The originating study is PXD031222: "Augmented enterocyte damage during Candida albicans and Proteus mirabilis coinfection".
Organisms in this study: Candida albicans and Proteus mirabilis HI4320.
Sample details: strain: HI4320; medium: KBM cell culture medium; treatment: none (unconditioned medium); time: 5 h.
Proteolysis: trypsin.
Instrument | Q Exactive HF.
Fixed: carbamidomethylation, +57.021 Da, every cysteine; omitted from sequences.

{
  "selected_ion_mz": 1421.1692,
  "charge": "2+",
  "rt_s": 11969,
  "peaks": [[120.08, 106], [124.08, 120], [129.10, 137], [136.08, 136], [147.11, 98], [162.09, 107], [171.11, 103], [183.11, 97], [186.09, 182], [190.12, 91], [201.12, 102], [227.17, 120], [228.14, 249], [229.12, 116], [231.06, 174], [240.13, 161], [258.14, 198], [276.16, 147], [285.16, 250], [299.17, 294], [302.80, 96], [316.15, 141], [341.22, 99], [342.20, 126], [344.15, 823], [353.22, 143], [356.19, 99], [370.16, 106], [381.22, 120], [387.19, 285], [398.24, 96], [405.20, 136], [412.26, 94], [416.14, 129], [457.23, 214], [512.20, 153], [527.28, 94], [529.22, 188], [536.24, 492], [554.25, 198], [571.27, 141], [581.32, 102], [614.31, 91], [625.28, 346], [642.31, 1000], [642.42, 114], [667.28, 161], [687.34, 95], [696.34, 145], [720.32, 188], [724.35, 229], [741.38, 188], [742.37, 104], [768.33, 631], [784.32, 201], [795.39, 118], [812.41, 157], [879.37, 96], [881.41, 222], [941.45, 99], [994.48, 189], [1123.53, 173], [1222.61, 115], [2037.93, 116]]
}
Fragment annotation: 147.11: y1 +K; 276.16: y2 +E; 405.20: y3 +E; 536.24: y4 +M; 667.28: y5 +M; 768.33: y6 +T; 881.41: y7 +I; 1123.53: y9 +EL; 1222.61: y10 +V; 231.06: b2 +DD; 344.15: b3 +I; 457.23: b4 +L; 571.27: b5 +N; 642.31: b6 +A; 741.38: b7 +V; 812.41: b8 +A; 941.45: b9 +E; 129.10: y1-H2O; 258.14: y2-H2O; 387.19: y3-H2O; 554.25: b5-NH3; 625.28: b6-NH3; 724.35: b7-NH3; 795.39: b8-NH3; 316.15: a3; 614.31: a6; 171.11: int. AV; 186.09: int. NA; 201.12: int. DI-CO; 227.17: int. IL; 228.14: int. LN; 229.12: int. DI; 285.16: int. NAV; 299.17: int. LNA; 341.22: int. ILN; 342.20: int. DIL
Leading candidate: DDILNAVAEMSVM[Oxidation]DVVELITMMEEK
Match confidence: 60%
Lower-ranked matches: DDILNAVAEM[Oxidation]SVMDVVELITMMEEK (40%)
From protein: Large ribosomal subunit protein bL12 (rplL, B4EYV0)
Position in protein: 6-30
Protein's organism: Proteus mirabilis
Observed mass: 2840.324 Da